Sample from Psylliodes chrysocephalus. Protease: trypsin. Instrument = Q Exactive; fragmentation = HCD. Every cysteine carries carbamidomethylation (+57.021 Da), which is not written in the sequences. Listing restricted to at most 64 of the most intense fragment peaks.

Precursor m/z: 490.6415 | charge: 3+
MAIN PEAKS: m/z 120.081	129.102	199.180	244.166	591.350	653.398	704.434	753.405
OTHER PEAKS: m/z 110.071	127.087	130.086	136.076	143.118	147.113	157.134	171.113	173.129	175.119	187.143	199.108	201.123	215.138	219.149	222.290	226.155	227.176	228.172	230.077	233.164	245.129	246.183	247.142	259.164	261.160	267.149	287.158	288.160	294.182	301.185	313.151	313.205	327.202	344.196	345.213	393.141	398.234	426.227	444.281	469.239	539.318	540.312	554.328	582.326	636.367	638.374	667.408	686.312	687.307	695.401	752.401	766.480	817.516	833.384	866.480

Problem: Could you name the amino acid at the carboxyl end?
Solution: K, that is, lysine.

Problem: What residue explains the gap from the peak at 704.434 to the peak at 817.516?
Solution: Spacing 113.082 -> leucine or isoleucine (L/I), residue mass 113.084.

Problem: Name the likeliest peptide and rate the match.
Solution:
1. VKPTGGILLFVTPK - almost certain, 99%

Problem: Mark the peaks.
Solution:
imm(F): 120.081
y1-H2O: 129.102
y1-NH3: 130.086
internal-GI-CO: 143.118
y1: 147.113
internal-GI: 171.113
internal-VT-CO: 173.129
internal-PT: 199.108
internal-IL-CO: 199.180
internal-VT: 201.123
internal-FV-CO: 219.149
y2-H2O: 226.155
internal-IL: 227.176
b2: 228.172
internal-LF-CO: 233.164
y2: 244.166
internal-FV: 247.142
internal-LF: 261.160
internal-PTGG: 313.151
b7²⁺: 327.202
y3: 345.213
y4: 444.281
internal-PTGGIL: 539.318
b6: 540.312
y5: 591.350
b7-NH3: 636.367
b7: 653.398
y6: 704.434
b8: 766.480
y7: 817.516

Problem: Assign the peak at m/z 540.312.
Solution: The ion b6 gives the peak at m/z 540.312; it corresponds to the first 6 residues (VKPTGG), charge 1+.

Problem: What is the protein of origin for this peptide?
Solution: Alpha-galactosidase (PSYICH_LOCUS485, A0A9P0G5B0), residues 401 to 414.

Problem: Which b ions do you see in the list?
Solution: b2, b6, b7 and b8.